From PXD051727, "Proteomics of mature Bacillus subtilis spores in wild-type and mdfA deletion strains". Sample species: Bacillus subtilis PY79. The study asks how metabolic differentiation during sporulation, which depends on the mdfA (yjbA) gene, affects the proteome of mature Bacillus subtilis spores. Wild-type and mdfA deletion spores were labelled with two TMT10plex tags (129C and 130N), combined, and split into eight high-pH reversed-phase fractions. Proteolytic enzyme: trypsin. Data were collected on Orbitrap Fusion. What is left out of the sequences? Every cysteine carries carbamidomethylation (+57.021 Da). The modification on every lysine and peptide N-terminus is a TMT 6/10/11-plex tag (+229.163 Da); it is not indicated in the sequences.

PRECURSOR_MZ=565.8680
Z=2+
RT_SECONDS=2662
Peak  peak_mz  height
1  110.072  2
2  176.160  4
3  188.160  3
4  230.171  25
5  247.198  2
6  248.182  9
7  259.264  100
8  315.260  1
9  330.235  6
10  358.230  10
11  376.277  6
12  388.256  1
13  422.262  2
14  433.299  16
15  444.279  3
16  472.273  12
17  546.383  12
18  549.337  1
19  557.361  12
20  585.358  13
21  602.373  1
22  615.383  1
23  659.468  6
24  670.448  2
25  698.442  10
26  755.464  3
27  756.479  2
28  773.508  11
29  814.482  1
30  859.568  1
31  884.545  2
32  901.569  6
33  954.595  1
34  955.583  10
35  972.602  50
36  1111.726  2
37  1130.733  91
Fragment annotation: tag ion = 230.171, y4(2+) = 330.235, b2 = 358.230, y1 = 376.277, y2 = 433.299, a3 = 444.279, b3 = 472.273, y3 = 546.383, prec-NH3(2+) = 557.361, b4 = 585.358, y4 = 659.468, a5 = 670.448, b5 = 698.442, b6 = 755.464, y5-NH3 = 756.479, y5 = 773.508, prec = 1130.733
Proposed sequence: AGNLLGK
ID confidence: almost certain
Mods: only the fixed ones
Chemical formula: C45[13C]8H93N11[15N]2O13
Monoisotopic mass: 1129.7225 Da
Bonds covered: 5 of 6
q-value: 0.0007
Protein: Glycerol-3-phosphate dehydrogenase [NAD(P)+] (gpsA, P46919)
Residues: 260-266
Species: Bacillus subtilis